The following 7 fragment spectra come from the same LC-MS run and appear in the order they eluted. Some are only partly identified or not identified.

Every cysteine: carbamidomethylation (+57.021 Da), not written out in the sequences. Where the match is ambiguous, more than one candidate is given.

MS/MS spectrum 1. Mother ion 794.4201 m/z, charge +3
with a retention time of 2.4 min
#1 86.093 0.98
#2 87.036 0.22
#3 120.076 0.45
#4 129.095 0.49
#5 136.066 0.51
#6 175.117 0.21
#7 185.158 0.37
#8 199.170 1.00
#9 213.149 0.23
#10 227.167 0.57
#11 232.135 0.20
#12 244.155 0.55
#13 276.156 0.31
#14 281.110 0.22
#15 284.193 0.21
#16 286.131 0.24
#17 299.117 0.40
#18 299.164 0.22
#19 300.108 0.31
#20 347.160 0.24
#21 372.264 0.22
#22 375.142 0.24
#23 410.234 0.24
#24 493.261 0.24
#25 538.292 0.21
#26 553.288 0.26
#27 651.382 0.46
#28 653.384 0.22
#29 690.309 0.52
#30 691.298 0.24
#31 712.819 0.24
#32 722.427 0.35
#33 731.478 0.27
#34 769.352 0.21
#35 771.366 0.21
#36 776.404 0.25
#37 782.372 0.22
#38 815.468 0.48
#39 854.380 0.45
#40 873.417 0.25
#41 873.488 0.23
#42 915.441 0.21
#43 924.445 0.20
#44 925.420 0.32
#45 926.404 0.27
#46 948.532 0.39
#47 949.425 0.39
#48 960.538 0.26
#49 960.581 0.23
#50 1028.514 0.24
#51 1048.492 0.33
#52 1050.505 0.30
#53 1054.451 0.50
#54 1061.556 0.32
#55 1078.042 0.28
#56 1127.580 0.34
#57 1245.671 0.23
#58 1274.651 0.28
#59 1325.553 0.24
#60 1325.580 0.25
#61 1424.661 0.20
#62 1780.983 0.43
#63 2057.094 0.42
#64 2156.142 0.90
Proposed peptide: LLVCDIREQFFNDVLFKPK - good
Marked peaks:
372.264,y_3
731.478,y_6
960.538,y_8
1028.514,y_16^2
1078.042,y_17^2
1127.580,b_9
1274.651,b_10
1780.983,y_14

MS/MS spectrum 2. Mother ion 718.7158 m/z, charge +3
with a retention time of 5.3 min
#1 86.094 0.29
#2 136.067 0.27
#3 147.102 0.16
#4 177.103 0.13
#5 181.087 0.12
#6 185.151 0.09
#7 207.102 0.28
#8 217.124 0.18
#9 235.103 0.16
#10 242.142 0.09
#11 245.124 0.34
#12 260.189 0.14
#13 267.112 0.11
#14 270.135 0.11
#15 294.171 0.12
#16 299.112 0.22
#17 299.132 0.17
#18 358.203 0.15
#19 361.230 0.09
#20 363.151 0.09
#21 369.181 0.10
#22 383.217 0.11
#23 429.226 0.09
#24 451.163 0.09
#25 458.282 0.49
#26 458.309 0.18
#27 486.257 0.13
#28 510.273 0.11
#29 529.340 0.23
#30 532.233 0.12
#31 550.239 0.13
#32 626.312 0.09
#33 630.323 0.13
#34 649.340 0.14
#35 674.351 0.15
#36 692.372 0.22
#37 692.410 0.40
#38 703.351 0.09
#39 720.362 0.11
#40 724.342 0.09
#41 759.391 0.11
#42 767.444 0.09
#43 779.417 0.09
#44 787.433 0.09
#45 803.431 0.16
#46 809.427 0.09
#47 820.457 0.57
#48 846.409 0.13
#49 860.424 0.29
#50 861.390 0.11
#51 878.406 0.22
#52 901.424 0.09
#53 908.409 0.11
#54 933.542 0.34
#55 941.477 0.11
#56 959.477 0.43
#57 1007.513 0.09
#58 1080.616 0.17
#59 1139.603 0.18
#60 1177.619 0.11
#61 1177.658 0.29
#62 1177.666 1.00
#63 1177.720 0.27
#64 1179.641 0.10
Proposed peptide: AYTDVLNTVPFIQYAPTIK - good
Marked peaks:
86.094,immonium L/I
235.103,b_2
529.340,y_5
532.233,b_5-H2O
649.340,int(PFIQY)
692.410,y_6
803.431,y_7-NH3
820.457,y_7
860.424,b_8-H2O
861.390,b_8-NH3
933.542,y_8
959.477,b_9-H2O
1080.616,y_9
1177.658,y_10

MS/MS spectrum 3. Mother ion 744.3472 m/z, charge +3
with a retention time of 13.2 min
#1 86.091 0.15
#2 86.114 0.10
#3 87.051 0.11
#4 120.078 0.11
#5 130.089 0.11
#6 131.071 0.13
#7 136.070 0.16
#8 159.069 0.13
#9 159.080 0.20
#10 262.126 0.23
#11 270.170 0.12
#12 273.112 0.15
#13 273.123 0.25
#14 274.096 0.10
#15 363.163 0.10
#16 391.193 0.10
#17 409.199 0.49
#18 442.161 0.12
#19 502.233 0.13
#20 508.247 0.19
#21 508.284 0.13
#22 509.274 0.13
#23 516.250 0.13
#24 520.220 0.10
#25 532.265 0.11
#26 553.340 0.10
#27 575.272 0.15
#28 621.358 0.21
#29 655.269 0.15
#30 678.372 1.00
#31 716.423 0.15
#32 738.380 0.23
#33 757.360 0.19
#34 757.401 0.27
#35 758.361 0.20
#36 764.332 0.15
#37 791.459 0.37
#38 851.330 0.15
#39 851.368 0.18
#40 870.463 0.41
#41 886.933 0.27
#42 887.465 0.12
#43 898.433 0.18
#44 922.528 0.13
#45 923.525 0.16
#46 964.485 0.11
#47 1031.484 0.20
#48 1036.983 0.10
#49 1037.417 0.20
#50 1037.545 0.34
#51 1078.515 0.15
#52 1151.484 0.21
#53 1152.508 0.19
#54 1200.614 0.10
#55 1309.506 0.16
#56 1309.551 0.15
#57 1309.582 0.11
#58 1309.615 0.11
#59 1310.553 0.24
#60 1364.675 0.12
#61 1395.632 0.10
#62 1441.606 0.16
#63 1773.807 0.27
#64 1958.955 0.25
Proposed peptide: SANWSEREAYDMLGIVFDK - firm
Marked peaks:
130.089,y_1-NH3
273.123,b_3
391.193,y_3-H2O
508.284,y_4
621.358,y_5
655.269,b_11^2
678.372,y_6
791.459,y_7
886.933,y_15^2
1036.983,y_17^2
1037.545,y_9
1200.614,y_10
1309.551,b_11
1958.955,y_16

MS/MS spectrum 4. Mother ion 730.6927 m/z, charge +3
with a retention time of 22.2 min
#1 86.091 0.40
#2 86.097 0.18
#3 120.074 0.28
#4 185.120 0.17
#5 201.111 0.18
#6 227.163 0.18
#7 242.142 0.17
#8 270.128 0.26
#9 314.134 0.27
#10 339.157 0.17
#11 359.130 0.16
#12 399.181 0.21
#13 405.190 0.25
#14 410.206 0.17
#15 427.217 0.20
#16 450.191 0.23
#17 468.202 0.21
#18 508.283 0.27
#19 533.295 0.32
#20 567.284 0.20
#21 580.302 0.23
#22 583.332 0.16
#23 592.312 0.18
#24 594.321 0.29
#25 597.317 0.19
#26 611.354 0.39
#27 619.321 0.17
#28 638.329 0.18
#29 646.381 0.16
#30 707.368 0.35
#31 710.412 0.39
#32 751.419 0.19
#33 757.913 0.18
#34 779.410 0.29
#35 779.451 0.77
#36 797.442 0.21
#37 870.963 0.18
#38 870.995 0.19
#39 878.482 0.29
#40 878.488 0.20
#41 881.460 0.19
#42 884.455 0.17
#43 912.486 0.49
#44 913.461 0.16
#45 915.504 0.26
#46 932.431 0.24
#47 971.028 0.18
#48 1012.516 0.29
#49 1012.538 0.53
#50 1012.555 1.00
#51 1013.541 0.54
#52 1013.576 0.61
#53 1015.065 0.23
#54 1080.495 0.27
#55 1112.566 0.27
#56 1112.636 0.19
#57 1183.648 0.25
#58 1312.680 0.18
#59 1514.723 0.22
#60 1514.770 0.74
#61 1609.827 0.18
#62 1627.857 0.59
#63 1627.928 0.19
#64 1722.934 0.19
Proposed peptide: [-17.0265]-QSLSSFANNFVPGGLNQALDK - tentative
Marked peaks:
86.097,immonium L/I
399.181,b_4
468.202,b_5-H2O
779.410,y_15^2
915.504,y_9
1012.538,y_10
1013.541,y_10 isotope
Likely co-fragmented peptide: IALQNAVSVSSLLLTTEATVHEIKEEK [z=4] - y_4 533.295, b_6 611.354, y_5 646.381, y_11 1312.680, y_13 1514.770, y_14 1627.857

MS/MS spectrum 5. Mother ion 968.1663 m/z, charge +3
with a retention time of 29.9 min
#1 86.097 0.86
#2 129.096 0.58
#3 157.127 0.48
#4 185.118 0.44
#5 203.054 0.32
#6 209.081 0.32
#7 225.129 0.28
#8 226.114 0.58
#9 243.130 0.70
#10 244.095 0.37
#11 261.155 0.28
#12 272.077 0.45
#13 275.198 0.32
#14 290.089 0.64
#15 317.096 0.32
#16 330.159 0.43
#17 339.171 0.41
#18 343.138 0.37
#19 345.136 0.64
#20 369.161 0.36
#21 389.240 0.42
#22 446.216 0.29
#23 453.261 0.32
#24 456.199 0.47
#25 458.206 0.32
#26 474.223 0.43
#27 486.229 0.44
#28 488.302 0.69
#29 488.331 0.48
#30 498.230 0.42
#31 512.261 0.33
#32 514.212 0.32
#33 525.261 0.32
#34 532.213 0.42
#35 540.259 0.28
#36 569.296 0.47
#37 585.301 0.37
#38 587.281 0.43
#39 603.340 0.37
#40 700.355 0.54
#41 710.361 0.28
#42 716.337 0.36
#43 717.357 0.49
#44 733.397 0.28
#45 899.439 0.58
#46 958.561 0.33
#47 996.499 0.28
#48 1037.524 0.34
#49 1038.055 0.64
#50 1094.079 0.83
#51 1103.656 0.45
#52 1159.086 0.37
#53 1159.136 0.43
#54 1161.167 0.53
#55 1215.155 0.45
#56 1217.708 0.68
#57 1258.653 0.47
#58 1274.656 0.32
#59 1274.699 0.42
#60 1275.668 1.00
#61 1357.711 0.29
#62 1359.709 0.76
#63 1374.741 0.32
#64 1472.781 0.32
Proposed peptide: IASDSLEISQEIDKVSNDILEDVNKK - good
Marked peaks:
86.097,immonium L/I
474.223,b_5
569.296,b_6-H2O
585.301,y_10-H2O^2
603.340,y_5
716.337,b_7
958.561,y_8
1037.524,y_18^2
1094.079,y_19^2
1215.155,y_21^2
1258.653,y_22^2
1274.656,y_11
1359.709,y_24^2

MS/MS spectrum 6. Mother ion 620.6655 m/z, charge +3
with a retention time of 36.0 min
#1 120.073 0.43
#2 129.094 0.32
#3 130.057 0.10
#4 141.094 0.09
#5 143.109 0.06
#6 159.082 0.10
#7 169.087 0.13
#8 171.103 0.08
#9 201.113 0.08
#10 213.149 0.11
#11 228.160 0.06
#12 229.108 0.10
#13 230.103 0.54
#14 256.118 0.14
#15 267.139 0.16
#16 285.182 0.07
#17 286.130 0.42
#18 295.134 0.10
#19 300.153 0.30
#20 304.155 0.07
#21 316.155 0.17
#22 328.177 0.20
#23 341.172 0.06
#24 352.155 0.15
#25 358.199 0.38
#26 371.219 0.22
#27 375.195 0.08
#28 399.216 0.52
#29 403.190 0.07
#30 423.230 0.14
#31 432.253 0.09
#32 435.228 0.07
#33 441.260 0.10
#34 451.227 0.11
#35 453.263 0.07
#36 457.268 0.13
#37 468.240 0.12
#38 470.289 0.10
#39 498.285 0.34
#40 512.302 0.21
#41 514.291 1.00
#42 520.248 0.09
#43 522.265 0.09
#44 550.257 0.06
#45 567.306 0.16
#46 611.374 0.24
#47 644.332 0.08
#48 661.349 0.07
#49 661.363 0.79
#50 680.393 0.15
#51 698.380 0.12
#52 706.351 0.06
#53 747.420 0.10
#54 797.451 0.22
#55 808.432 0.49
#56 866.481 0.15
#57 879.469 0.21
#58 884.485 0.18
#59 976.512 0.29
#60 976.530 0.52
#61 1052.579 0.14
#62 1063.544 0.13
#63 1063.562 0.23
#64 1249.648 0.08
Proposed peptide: [+42.0106]-GTVVVGELPAGGPRSFFK - tentative
Marked peaks:
300.153,b_3
399.216,b_4
498.285,b_5
644.332,y_12-H2O^2
797.451,b_8
1063.562,y_10

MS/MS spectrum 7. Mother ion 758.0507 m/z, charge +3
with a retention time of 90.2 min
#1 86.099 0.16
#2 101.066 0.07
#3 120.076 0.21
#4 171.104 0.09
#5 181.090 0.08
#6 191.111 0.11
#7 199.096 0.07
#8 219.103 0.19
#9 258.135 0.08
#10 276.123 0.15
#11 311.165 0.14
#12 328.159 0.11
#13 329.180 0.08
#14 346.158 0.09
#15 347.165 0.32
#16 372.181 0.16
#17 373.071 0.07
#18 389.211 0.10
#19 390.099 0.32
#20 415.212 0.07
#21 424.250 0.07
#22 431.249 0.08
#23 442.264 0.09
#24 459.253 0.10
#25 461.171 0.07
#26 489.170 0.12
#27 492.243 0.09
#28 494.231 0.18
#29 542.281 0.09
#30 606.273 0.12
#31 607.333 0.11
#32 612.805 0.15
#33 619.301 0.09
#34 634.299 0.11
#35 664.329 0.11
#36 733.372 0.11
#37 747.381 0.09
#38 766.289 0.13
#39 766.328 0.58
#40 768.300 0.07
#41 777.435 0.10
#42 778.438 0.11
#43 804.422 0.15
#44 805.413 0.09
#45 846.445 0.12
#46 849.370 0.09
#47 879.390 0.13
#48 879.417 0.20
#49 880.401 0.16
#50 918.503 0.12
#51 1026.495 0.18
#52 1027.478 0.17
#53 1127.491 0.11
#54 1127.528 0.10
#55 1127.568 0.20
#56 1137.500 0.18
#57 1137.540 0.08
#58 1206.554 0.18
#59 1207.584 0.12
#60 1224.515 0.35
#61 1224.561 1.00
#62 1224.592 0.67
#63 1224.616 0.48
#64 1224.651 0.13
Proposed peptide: AFQFLGLSALPTFICNDVMK - good
Marked peaks:
86.099,immonium L/I
347.165,b_3
492.243,y_4
494.231,b_4
607.333,b_5
612.805,y_10^2
766.328,y_6
777.435,b_7
846.445,b_8-H2O
879.417,y_7
1026.495,y_8
1127.528,y_9
1206.554,y_10-H2O
1224.561,y_10

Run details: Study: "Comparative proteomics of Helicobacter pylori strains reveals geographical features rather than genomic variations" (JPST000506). Sample details: organism: Helicobacter pylori. Digest: trypsin.